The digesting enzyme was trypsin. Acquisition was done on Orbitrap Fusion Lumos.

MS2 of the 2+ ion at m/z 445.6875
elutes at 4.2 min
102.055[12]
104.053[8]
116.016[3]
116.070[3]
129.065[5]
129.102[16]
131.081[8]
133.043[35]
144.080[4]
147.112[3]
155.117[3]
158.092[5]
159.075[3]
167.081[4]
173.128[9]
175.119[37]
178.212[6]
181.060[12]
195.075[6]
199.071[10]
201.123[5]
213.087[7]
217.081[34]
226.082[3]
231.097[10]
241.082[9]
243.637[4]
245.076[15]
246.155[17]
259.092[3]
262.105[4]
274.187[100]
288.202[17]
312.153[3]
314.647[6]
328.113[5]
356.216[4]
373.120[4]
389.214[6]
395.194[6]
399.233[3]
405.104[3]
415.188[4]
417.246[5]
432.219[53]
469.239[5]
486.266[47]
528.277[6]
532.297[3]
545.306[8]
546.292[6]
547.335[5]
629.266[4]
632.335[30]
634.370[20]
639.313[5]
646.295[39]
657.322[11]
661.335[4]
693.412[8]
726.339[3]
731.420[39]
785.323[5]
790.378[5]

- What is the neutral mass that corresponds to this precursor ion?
  Mass (neutral) 889.360 Da, computed as (m/z − 1.00728) × 2.

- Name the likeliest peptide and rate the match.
  DEC[Carbamidomethyl]PDVR (confident, 99%)

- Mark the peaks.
  102.055 [immonium E] | 133.043 [immonium C(cam)] | 158.092 [y1-NH3] | 175.119 [y1] | 217.081 [a2] | 243.637 [y4^2+] | 245.076 [b2] | 274.187 [y2] | 312.153 [PDV internal] | 314.647 [y5-H2O^2+] | 373.120 [C[Carbamidomethyl]PD internal] | 389.214 [y3] | 405.104 [b3] | 469.239 [y4-NH3] | 486.266 [y4] | 629.266 [y5-NH3] | 646.295 [y5]

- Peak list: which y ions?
  y1, y2, y3, y4 and y5.

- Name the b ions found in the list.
  b2 and b3.